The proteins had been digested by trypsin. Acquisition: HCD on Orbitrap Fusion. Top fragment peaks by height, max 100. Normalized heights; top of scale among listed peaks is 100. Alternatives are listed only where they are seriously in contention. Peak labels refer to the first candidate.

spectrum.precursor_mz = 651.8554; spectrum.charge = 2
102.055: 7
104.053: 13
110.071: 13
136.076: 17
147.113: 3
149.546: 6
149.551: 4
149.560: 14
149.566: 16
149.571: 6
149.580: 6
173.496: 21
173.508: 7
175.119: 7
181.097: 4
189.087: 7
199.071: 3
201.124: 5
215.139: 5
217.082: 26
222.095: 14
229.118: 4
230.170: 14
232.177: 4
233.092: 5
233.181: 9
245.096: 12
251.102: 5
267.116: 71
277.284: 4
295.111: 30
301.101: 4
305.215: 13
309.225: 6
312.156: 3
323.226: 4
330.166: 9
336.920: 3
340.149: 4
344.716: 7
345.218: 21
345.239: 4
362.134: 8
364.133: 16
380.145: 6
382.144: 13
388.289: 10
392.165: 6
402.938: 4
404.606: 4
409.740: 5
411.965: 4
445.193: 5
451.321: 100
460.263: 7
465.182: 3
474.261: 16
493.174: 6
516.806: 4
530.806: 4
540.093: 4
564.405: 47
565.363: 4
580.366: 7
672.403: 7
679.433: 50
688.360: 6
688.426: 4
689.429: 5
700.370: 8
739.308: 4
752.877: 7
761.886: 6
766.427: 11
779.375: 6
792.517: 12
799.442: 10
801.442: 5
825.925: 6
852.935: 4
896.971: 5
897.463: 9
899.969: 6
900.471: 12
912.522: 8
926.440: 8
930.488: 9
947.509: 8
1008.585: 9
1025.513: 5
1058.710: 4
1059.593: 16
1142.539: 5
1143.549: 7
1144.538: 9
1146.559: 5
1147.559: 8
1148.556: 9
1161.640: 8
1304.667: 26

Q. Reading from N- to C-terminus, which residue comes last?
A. Lysine, written K.

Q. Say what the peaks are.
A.
y1	451.321
y2	564.405
y3	679.433
y4	792.517
y6	1008.585
b2	295.111
b3	382.144
b3-H2O	364.133
b4-H2O	493.174
a2	267.116
internal-SEI-H2O	312.156
internal-SEI	330.166
internal-YSE-H2O	362.134
internal-YSE	380.145
internal-SEID	445.193
imm(E)	102.055
imm(M)	104.053
imm(Y)	136.076
whole tag	305.215

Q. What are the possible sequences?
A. MYSEIDIK[TMTpro]
How sure: 90%
Alternative assignments: n/a

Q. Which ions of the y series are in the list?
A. y1, y2, y3, y4 and y6.

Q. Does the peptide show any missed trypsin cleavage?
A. Zero missed sites.

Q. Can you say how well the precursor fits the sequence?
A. The m/z should be 651.8504 in theory, so the error is +7.7 ppm.

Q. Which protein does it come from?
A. 116 kDa U5 small nuclear ribonucleoprotein component (Eftud2, O08810), residues 646 to 653.